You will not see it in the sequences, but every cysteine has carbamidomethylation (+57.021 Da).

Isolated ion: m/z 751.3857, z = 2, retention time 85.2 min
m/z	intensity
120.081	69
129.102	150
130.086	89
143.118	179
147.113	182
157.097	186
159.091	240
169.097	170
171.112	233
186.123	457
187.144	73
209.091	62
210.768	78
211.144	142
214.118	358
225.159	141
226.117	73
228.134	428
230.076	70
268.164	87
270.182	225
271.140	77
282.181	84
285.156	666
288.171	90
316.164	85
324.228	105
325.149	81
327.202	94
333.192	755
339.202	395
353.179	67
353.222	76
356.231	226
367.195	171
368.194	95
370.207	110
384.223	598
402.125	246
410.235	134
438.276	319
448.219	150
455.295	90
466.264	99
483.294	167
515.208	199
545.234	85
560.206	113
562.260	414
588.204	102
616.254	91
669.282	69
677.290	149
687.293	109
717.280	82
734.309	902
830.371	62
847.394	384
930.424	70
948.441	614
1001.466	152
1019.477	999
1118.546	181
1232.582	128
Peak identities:
  147.113 y1 +K
  333.192 y2 +W
  448.219 y3 +D
  562.260 y4 +N
  677.290 y5 +D
  734.309 y6 +G
  847.394 y7 +I
  948.441 y8 +T
  1019.477 y9 +A
  1118.546 y10 +V
  1232.582 y11 +N
  157.097 b2 +VG
  270.182 b3 +L
  384.223 b4 +N
  483.294 b5 +V
  130.086 y1-NH3
  316.164 y2-NH3
  545.234 y4-NH3
  717.280 y6-NH3
  830.371 y7-NH3
  930.424 y8-H2O
  1001.466 y9-H2O
  367.195 b4-NH3
  466.264 b5-NH3
  129.102 a2
  356.231 a4
  455.295 a5
  143.118 GL-CO internal
  171.112 GL internal
  186.123 NV-CO internal
  214.118 NV internal
  228.134 LN internal
  230.076 DN internal
  285.156 GLN internal
  327.202 LNV internal
  402.125 GDND internal
  159.091 imm. W
Match: VGLNVATIGDNDWK, confident, 99%
Mods: none
Molecular formula: C66H104N18O22
Bond coverage: 12 of 13
Observed mass: 1500.757 Da

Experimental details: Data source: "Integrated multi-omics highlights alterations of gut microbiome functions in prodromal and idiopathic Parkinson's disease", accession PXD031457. Sample details: organism: human gut metagenome; material: feces. The digestion used trypsin. Recorded on Q Exactive HF.